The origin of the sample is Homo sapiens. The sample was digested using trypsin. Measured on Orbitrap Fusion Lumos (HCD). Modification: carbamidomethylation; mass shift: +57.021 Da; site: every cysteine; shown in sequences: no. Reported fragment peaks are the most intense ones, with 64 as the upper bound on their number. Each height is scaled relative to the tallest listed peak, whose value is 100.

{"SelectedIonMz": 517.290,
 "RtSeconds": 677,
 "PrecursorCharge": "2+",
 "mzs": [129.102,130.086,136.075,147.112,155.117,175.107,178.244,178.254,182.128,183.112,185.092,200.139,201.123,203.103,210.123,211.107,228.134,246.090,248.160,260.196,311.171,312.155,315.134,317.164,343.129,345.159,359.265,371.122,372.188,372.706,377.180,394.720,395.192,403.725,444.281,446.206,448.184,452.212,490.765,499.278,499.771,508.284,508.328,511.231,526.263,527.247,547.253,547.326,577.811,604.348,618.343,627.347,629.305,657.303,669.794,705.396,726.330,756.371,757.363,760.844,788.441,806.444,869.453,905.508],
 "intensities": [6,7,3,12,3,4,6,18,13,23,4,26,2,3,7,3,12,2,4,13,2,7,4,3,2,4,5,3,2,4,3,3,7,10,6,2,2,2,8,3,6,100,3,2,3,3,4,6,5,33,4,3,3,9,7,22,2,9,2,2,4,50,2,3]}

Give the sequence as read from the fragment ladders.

The precursor, m/z 517.290 with charge state 2+, has neutral mass 1032.565 Da.

y ladder, starting at 19.018 for water plus a proton, read from the C-terminus:
y1 147.112: +128.094 = K
y2 260.196: +113.084 = L/I
y3 359.265: +99.069 = V
y5 547.326: +188.061 = maybe G + M, or S + T; order not shown
y6 604.348: +57.022 = G
y7 705.396: +101.048 = T
y8 806.444: +101.048 = T
y9 905.508: +99.064 = V
Spacing between the final y ion and MH+: 128.06 = Q

Partial sequence: QVTTG<gap 188.061>VLK. Mass does not tell L from I, so L stands for either.

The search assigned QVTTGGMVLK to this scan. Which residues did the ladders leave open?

GM accounts for the 188.061 gap (calc. 188.062).
Its calculated mass is 1032.564 Da, and the precursor gives 1032.565.

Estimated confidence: 0.99
Fragment assignments: y1 = 147.112, y2 = 260.196, y3 = 359.265, y5 = 547.326, y6 = 604.348, y7 = 705.396, y8 = 806.444, y8++ = 403.725, y9 = 905.508, b2 = 228.134, y1-H2O = 129.102, y1-NH3 = 130.086, y8-H2O++ = 394.720, b2-H2O = 210.123, b2-NH3 = 211.107, b3-H2O = 311.171, b3-NH3 = 312.155, b6-H2O = 526.263, b6-NH3 = 527.247, b7-H2O = 657.303, b8-H2O = 756.371, b9-H2O = 869.453, a2 = 200.139, prec-H2O++ = 508.284, internal TT-CO = 175.107, internal VT-H2O = 183.112, internal TT-H2O = 185.092, internal VT = 201.123, internal TT = 203.103, internal GGM = 246.090, internal GGMV = 345.159